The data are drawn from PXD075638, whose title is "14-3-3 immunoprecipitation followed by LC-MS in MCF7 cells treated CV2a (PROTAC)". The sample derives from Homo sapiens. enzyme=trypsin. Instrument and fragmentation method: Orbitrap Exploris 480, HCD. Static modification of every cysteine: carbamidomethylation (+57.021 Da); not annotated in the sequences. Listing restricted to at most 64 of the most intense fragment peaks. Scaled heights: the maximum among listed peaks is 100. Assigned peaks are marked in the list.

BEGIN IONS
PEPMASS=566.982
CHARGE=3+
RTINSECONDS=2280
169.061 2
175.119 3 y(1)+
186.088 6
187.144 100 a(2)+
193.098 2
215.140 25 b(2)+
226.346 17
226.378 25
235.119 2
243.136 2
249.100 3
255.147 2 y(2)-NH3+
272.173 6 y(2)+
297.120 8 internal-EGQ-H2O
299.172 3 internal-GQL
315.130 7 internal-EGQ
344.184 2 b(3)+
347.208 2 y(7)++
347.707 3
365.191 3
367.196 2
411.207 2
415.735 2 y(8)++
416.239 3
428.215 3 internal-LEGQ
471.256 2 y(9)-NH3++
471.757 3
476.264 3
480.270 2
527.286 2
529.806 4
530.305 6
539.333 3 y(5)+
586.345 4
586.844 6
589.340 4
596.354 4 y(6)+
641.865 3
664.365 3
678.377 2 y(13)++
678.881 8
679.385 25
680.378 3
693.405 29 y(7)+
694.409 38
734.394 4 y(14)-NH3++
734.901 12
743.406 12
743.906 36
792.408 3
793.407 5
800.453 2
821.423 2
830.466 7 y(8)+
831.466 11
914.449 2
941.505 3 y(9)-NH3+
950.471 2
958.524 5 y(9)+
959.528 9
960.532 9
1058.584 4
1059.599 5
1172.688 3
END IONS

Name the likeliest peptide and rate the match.
TLEGQLVQHPGPGIPR (prob. 0.99)

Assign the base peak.
The signal at m/z 187.144 is annotated a(2)+: the first 2 residues (TL), charge 1+, minus CO.

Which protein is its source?
Unconventional myosin-XVIIIa (MYO18A, Q92614), residues 171 to 186.

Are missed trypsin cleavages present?
Missed cleavages: none.

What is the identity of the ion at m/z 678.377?
It is y(13)++ at m/z 678.377: the last 13 residues (GQLVQHPGPGIPR), charge 2+.